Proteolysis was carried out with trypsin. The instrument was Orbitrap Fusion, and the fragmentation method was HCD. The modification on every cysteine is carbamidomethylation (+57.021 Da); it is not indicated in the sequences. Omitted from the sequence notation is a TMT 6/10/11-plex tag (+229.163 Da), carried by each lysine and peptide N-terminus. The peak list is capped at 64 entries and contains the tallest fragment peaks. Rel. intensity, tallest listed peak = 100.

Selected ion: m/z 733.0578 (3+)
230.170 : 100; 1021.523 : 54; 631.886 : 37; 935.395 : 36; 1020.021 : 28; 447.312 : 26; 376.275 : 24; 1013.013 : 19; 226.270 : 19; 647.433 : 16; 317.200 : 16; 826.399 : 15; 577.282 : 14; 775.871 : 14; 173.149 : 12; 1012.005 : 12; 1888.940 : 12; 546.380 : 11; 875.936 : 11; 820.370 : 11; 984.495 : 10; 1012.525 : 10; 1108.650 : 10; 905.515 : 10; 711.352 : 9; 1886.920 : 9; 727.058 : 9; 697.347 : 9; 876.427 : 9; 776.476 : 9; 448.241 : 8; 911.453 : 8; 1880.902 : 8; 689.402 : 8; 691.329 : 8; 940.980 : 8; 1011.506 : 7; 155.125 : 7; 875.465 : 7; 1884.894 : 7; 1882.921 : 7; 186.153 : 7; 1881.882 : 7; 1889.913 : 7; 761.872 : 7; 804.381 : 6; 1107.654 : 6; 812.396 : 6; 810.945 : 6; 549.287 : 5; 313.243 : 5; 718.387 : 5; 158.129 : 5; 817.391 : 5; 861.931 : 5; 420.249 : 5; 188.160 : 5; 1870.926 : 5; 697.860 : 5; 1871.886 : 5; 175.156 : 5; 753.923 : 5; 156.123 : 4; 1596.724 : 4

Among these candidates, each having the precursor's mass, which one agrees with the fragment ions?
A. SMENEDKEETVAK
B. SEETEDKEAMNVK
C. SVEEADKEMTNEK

Option A.

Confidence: very high
Peak assignments:
230.170  intact tag
317.200  b1+
376.275  y1+
420.249  a2+
447.312  y2+
448.241  b2+
546.380  y3+
549.287  a3+
577.282  b3+
631.886  y7++
647.433  y4+
689.402  y8++
691.329  b4+
711.352  b8++
727.058  precursor-H2O+++
753.923  y9++
775.871  b9++
776.476  y5+
810.945  y10++
817.391  b10-H2O++
820.370  b5+
826.399  b10++
875.465  y11++
875.936  b11++
905.515  y6+
911.453  b12++
935.395  b6+
940.980  y12++